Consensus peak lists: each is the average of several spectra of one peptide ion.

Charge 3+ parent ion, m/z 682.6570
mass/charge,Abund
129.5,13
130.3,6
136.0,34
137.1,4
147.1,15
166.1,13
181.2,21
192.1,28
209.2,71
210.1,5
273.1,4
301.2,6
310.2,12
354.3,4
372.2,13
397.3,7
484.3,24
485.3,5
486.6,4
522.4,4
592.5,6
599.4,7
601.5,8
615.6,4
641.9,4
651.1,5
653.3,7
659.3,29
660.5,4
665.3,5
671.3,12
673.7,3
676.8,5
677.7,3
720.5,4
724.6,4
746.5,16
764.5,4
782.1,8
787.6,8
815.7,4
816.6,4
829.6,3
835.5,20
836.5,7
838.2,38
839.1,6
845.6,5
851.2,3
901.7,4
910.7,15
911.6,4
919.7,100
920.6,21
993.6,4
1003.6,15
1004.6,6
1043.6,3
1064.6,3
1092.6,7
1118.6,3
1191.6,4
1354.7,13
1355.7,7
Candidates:
  AHYTGRLEDGTVFDSSYK (prob. 99%)
Chemical formula: C90H132N24O31; Calculated monoisotopic mass: 2044.9490 Da; Backbone bonds with an ion: 13 of 17; Order not shown by the fragments: G5-E8, G10-T11
Ions assigned: 136.0 (imm. Y), 147.1 (y1), 181.2 (a2), 192.1 (b2-NH3), 209.2 (b2), 310.2 (y2), 354.3 (b3-H2O), 372.2 (b3), 397.3 (y3), 484.3 (y4), 485.3 (y4 M+1), 522.4 (b9 2+), 599.4 (y5), 601.5 (b11 2+), 641.9 (b12-H2O 2+), 651.1 (b12 2+), 659.3 (y17 3+), 724.6 (b13 2+), 746.5 (y6), 782.1 (b14 2+), 787.6 (y14 2+), 816.6 (b15-H2O 2+), 838.2 (y15 2+), 845.6 (y7), 910.7 (y16-H2O 2+), 919.7 (y16 2+), 1003.6 (y9), 1004.6 (y9 M+1), 1043.6 (b9), 1118.6 (y10)

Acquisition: Origin (species): Zea mays. MS/MS fragmentation: HCD. Fragment m/z values are accurate only to about 0.5.